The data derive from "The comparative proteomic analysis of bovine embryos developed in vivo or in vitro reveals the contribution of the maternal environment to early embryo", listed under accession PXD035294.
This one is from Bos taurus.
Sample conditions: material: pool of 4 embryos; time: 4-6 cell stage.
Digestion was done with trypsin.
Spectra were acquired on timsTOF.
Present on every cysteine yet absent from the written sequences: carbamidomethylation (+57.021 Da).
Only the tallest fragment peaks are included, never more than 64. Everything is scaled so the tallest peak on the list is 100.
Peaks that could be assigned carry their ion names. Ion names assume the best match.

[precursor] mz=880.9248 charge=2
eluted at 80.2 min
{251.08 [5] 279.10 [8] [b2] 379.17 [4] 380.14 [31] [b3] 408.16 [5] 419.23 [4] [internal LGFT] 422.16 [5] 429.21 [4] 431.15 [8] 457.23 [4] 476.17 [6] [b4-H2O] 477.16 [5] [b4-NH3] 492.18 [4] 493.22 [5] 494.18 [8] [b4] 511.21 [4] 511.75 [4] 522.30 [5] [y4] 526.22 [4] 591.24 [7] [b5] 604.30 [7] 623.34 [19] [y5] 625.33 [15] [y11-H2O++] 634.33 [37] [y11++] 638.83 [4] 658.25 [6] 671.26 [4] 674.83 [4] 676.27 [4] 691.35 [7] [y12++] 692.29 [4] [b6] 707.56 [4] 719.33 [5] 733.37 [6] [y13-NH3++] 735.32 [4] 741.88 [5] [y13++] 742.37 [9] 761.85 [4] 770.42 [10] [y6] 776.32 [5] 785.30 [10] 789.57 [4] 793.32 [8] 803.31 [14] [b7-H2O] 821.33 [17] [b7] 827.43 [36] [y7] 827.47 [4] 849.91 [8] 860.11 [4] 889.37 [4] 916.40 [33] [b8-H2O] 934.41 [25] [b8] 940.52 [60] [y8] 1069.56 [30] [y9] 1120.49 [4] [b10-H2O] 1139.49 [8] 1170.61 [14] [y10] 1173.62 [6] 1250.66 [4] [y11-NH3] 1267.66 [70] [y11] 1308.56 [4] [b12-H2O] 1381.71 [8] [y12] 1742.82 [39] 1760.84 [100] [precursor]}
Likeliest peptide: YDTNPTELGFTSFIR
Conf.: 0.99
Formula: C80H117N19O26
Theoretical neutral mass: 1759.8417 Da
Precursor mass error: -3.8 ppm
Protein match: Protein disulfide-isomerase A5 (PDIA5, Q2KIL5)
Measured neutral mass: 1759.835 Da
Stretches of unproven order: Y1-D2, S12-R15